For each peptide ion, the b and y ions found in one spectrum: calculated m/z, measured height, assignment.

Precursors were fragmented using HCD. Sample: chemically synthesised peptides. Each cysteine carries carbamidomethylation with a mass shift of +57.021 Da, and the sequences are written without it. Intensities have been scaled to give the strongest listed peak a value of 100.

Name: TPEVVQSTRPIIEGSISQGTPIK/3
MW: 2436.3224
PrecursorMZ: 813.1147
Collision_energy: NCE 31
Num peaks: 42
147.11 35 y1
199.11 53 b2
260.20 4 y2
322.19 2 y6^2+
328.15 59 b3
357.25 49 y3
365.71 3 y7^2+
427.22 55 b4
458.30 3 y4
499.77 7 b9^2+
515.32 2 y5
526.29 16 b5
548.29 2 b10^2+
604.84 43 b11^2+
643.38 3 y6
654.35 4 b6
725.90 4 b13^2+
730.41 27 y7
741.38 6 b7
754.41 1 b14^2+
798.46 22 y15^2+
843.49 3 y8
848.98 15 y16^2+
854.47 2 b16^2+
892.50 33 y17^2+
930.53 7 y9
956.53 85 y18^2+
987.55 23 y10
990.52 1 b19^2+
1006.06 100 y19^2+
1055.60 39 y20^2+
1116.59 16 y11
1120.12 37 y21^2+
1168.64 9 y22^2+
1208.66 7 b11
1229.67 2 y12
1321.75 4 b12
1342.76 2 y13
1439.81 8 y14
1507.81 1 b14
1594.84 5 b15
1923.02 1 b18

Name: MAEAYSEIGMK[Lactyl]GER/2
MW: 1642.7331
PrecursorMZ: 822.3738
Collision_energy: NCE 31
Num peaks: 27
175.12 25 y1
203.08 71 b2
304.16 4 y2
332.13 63 b3
361.18 24 y3
403.16 30 b4
431.73 2 y7^2+
496.25 1 y8^2+
539.76 1 y9^2+
561.30 19 y4
566.23 4 b5
621.30 4 y10^2+
653.26 2 b6
692.34 15 y5
721.34 1 y12^2+
749.36 93 y6
782.30 2 b7
862.45 48 y7
895.39 1 b8
991.49 33 y8
1078.52 100 y9
1083.45 1 b10
1241.58 56 y10
1283.56 1 b11
1312.62 28 y11
1441.66 13 y12
1512.70 2 y13

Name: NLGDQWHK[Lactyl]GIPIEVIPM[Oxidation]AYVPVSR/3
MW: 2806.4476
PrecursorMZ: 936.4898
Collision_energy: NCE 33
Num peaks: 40
175.12 6 y1
228.13 8 b2
262.15 2 y2
285.16 1 b3
361.22 1 y3
396.22 1 y7^2+
400.18 1 b4
458.27 28 y4
469.74 1 y8^2+
518.27 45 y9^2+
528.24 1 b5
554.76 4 b9^2+
557.34 11 y5
574.81 3 y10^2+
611.30 6 b10^2+
659.83 9 b11^2+
714.32 2 b6
716.37 4 b12^2+
720.40 16 y6
780.89 9 b13^2+
791.44 29 y7
830.43 5 b14^2+
851.38 8 b7
938.48 9 y8
1035.53 100 y9
1044.53 2 b18^2+
1051.50 12 b8
1108.52 24 b9
1148.61 8 y10
1175.60 1 b20^2+
1221.60 87 b10
1247.68 5 y11
1290.67 1 y22^2+
1318.65 2 b11
1376.72 3 y12
1431.74 3 b12
1560.78 7 b13
1586.86 3 y14
1659.85 7 b14
1772.93 5 b15

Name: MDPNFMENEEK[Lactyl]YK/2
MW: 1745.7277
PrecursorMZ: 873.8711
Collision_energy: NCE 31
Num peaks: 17
147.11 100 y1
247.07 25 b2
310.18 91 y2
458.17 5 b4
510.29 66 y3
605.24 36 b5
639.33 44 y4
702.31 6 y10^2+
736.28 10 b6
750.84 56 y11^2+
768.38 19 y5
865.32 2 b7
882.42 36 y6
1011.46 49 y7
1142.50 80 y8
1289.57 42 y9
1403.61 20 y10

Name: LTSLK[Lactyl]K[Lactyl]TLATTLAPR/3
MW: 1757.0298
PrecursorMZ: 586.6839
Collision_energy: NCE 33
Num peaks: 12
175.12 75 y1
215.14 69 b2
272.17 23 y2
302.17 20 b3
343.21 61 y3
456.29 74 y4
557.34 52 y5
615.37 31 b5
658.39 99 y6
729.43 100 y7
842.51 27 y8
943.56 22 y9

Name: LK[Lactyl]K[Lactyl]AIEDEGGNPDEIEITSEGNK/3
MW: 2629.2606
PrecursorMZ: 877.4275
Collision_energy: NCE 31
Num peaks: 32
147.11 6 y1
159.59 1 y3^2+
261.16 1 y2
314.21 5 b2
318.18 6 y3
349.73 1 b5^2+
414.25 1 b6^2+
447.22 1 y4
514.32 11 b3
534.25 7 y5
585.36 7 b4
593.30 5 b10^2+
635.30 13 y6
650.32 2 b11^2+
666.32 8 y12^2+
698.44 6 b5
748.38 10 y7
756.36 1 b13^2+
820.89 8 b14^2+
827.49 6 b6
877.43 100 y8
877.43 100 b15^2+
942.51 1 b7
990.51 6 y9
1023.46 1 y19^2+
1119.55 3 y10
1128.58 1 b9
1185.60 2 b10
1234.58 4 y11
1299.64 4 b11
1331.63 10 y12
1882.89 1 b16

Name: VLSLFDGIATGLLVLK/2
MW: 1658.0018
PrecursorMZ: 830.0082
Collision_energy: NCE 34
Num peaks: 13
147.11 33 y1
213.16 96 b2
260.20 32 y2
300.19 75 b3
359.27 20 y3
472.35 39 y4
642.45 31 y6
743.50 42 y7
814.54 100 y8
984.65 47 y10
1099.67 77 y11
1246.74 75 y12
1446.86 53 y14

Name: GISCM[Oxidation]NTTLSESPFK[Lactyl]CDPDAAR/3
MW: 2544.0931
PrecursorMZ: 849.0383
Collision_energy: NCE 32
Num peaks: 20
171.11 4 b2
175.12 44 y1
246.16 14 y2
258.14 9 b3
265.14 4 y5^2+
317.19 32 y3
418.18 4 b4
432.22 1 y4
529.27 100 y5
644.30 32 y6
732.82 4 y12^2+
871.39 2 b15^2+
881.35 4 b8
990.95 2 y17^2+
1057.45 1 b18^2+
1150.48 1 b20^2+
1151.52 17 y9
1248.57 4 y10
1297.54 1 b12
1394.59 4 b13

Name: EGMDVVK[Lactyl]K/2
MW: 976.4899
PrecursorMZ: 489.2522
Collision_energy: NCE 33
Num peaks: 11
147.11 30 y1
187.07 16 b2
347.23 100 y2
396.22 1 y6^2+
433.14 3 b4
446.30 82 y3
532.21 2 b5
545.37 38 y4
660.39 62 y5
791.43 9 y6
848.45 11 y7